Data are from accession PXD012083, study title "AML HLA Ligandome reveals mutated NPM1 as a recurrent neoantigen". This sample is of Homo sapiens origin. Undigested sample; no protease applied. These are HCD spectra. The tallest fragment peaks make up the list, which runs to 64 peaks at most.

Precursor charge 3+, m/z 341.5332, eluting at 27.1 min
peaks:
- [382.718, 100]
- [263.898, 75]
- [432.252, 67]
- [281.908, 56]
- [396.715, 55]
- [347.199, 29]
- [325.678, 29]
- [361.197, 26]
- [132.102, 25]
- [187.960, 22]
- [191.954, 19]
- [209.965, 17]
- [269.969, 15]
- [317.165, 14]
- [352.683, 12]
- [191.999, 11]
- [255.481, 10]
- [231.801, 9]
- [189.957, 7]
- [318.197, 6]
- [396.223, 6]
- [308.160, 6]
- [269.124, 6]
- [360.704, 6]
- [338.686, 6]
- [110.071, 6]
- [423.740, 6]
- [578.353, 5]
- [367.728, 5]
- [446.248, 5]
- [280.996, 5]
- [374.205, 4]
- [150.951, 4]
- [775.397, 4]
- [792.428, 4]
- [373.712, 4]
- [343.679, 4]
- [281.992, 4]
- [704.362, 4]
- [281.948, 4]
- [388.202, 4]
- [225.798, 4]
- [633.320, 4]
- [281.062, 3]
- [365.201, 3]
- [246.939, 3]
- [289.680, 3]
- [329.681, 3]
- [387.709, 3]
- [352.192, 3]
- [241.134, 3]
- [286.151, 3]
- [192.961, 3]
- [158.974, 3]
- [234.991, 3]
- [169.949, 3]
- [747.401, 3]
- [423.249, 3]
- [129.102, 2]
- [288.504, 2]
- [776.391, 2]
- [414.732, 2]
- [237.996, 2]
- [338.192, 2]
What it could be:
#1 ERHARAAVL, probability 0.99
Molecular formula: C43H75N17O12
Precursor error: -0.3 ppm
Matched intensity: 27%
Backbone bonds with an ion: 5 of 8
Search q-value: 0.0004
From protein: RNA-binding protein Raly (RALY, Q9UKM9)
Residues whose order the peaks leave open: E1-R2, H3-R5
Peak assignments: y1+ 132.102 | b2+ 286.151 | b5++ 325.678 | b6++ 361.197 | b7+ 792.428 | b7++ 396.715 | b8++ 446.248 | b2-NH3+ 269.124 | b5-NH3+ 633.320 | b5-NH3++ 317.165 | b6-NH3+ 704.362 | b6-H2O++ 352.192 | b6-NH3++ 352.683 | b7-NH3+ 775.397 | b7-H2O++ 387.709 | b7-NH3++ 388.202 | Imm-H 110.071